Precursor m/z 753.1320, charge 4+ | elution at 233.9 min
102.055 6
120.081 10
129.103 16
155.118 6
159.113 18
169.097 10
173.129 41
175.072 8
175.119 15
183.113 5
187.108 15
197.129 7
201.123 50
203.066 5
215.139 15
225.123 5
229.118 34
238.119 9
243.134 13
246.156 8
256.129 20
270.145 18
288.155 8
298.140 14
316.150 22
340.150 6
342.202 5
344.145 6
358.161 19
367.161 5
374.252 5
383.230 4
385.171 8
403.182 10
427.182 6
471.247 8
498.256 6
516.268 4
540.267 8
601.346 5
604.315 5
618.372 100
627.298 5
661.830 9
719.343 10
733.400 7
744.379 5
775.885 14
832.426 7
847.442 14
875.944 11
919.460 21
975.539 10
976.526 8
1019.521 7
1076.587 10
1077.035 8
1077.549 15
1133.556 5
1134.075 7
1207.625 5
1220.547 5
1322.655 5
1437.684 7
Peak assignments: y1+ +R 175.119; y2+ +A 246.156; y3+ +K 374.252; y5+ +PF 618.372; y6+ +D 733.400; y7+ +N 847.442; y8+ +K 975.539; y9+ +T 1076.587; y10+ +M 1207.625; y10++ 604.315; y11+ +D 1322.655; y11++ 661.830; y12+ +D 1437.684; y12++ 719.343; y13++ +L 775.885; y14++ +L 832.426; y15++ +S 875.944; y16++ +S 919.460; y18++ +SL 1019.521; y19++ +D 1077.035; b2+ +VS 187.108; b7+ 744.379; y5-NH3+ 601.346; b2-H2O+ 169.097; b3-H2O+ 256.129; a2+ 159.113; SI-CO internal 173.129; SS internal 175.072; SI-H2O internal 183.113; SI internal 201.123; DS internal 203.066; LE-CO internal 215.139; LE-H2O internal 225.123; ID internal 229.118; LE internal 243.134; SSI-H2O internal 270.145; SSI internal 288.155; SID-H2O internal 298.140; SID internal 316.150; DLE-H2O internal 340.150; IDL internal 342.202; LDD internal 344.145; DLE internal 358.161; SSID internal 403.182; IDLE internal 471.247; E immonium 102.055; F immonium 120.081
Suggested sequence: VSSIDLEIDSLSSLLDDMTKNDPFKAR
Confidence in the match: 0.99
PTMs: none
Molecular formula: C129H213N33O47S
Precursor error: -0.8 ppm
Matched intensity: 84%
Bond coverage: 19 of 26
Residues whose order the peaks leave open: V1-S2, S3-E7, S10-L11, P23-F24

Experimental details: Source species: Homo sapiens. Sample details: material: peripheral blood mononuclear cells; treatment: untreated control; extract: nuclear proteins; method: Q Exactive LC-MS/MS. Digested with trypsin. Fragmentation by HCD.